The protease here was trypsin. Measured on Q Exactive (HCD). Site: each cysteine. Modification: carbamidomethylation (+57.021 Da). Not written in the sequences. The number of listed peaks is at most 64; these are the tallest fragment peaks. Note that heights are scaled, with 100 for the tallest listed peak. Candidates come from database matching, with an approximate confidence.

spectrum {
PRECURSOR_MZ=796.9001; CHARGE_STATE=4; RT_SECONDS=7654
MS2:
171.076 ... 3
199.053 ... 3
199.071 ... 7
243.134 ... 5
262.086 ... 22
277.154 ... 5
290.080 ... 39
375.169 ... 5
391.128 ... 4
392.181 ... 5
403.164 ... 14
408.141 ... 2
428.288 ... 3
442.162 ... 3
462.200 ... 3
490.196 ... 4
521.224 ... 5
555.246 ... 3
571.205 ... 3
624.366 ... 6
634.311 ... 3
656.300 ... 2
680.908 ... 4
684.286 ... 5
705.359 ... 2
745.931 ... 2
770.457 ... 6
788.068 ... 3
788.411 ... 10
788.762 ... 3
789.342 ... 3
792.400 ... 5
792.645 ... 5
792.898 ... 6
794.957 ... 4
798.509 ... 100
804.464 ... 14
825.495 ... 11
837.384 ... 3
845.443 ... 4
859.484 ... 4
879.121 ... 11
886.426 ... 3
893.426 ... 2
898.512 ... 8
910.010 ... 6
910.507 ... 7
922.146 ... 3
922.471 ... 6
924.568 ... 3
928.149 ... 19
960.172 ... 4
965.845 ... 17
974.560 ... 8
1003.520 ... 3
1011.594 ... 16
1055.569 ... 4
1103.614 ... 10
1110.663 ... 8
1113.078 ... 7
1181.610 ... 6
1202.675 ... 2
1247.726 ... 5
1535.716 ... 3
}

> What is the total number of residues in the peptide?
Number of residues: 27.

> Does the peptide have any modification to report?
The answer is no.

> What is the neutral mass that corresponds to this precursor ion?
3183.571 Da = 4 × (m/z − 1.00728).

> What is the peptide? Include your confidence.
CEIFTTAHDYQTEVEIHVLQGERPLAK
Confidence: 99%

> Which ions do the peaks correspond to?
243.134: EI internal, 262.086: a2+, 290.080: b2+, 375.169: a3+, 403.164: b3+, 428.288: y4+, 624.366: y11++, 680.908: y12++, 770.457: y7+, 788.068: y20+++, 792.400: precursor-H2O++++, 792.645: precursor-NH3++++, 792.898: precursor-NH3++++ 13C, 794.957: y14++, 845.443: y22+++, 859.484: y15++, 879.121: y23+++, 898.512: y8+, 910.010: y16++, 910.507: y16++ 13C, 928.149: y24+++, 965.845: y25+++, 1011.594: y9+, 1055.569: y18++, 1110.663: y10+, 1113.078: y19++, 1181.610: y20++, 1247.726: y11+
Probable co-eluting peptide: GGM[Oxidation]EVEGIPVFNTVK/2 at m/z 796.90, with 391.128: b4+, 490.196: b5+, 789.342: b8+, 804.464: y7+, 1103.614: y10+, 1202.675: y11+